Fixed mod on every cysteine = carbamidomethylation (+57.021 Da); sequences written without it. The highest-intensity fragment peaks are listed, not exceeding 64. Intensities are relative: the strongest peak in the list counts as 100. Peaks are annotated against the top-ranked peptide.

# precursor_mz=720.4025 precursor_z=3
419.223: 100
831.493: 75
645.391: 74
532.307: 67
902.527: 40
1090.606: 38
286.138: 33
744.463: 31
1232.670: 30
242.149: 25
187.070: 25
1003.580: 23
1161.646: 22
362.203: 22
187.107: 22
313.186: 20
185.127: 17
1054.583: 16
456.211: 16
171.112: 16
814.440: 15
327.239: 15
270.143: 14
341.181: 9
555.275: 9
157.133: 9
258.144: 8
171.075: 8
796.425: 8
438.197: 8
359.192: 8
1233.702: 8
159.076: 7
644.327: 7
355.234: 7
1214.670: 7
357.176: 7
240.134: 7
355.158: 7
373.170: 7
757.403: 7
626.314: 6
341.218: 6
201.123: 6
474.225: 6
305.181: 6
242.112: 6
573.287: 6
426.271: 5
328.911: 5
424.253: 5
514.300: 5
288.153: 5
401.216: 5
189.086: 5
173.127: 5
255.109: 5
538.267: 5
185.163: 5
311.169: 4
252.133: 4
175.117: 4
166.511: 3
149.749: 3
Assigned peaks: 157.133 [AL-CO internal] | 159.076 [a(2)] | 171.075 [ST-H2O internal] | 171.112 [VA internal] | 173.127 [TV-CO internal] | 185.127 [AL internal] | 187.070 [b(2)] | 187.107 [VS internal] | 189.086 [ST internal] | 201.123 [TV internal] | 242.149 [ALG internal] | 258.144 [a(3)] | 286.138 [b(3)] | 288.153 [y(3)-NH3] | 305.181 [y(3)] | 313.186 [GIAA internal] | 341.218 [VALG internal] | 355.158 [b(4)-H2O] | 355.234 [ALGI internal] | 359.192 [STVA internal] | 362.203 [y(4)] | 373.170 [b(4)] | 401.216 [y(5)-H2O] | 419.223 [y(5)] | 456.211 [b(5)-H2O] | 474.225 [b(5)] | 514.300 [y(6)-H2O] | 532.307 [y(6)] | 555.275 [b(6)-H2O] | 573.287 [b(6)] | 626.314 [b(7)-H2O] | 644.327 [b(7)] | 645.391 [y(7)] | 744.463 [y(8)] | 757.403 [b(8)] | 796.425 [b(9)-H2O] | 814.440 [b(9)] | 831.493 [y(9)] | 902.527 [y(10)] | 1003.580 [y(11)] | 1090.606 [y(12)] | 1161.646 [y(13)] | 1214.670 [y(14)-H2O] | 1232.670 [y(14)]
Possible peptides:
1) ADVSTVALGIAASTASVILGGGTK - very strong, 99%
Modifications: none; Formula: C93H163N25O33; Monoisotopic mass: 2158.1845 Da; Cleavages seen: 20 of 23; Precursor neutral mass: 2158.186 Da; Residues whose order the peaks leave open: A1-D2, G22-K24

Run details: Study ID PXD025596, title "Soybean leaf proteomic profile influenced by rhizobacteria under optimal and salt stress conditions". The sample comes from Glycine max. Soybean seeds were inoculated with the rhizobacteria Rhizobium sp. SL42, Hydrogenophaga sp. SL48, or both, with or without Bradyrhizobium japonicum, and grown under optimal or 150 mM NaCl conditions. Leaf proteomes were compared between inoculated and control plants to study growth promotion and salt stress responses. Experimental condition: material: leaf; setting: growth chamber, vermiculite; time: 28 days after planting. The protein sample was treated with trypsin for digestion. Which instrument? Q Exactive HF.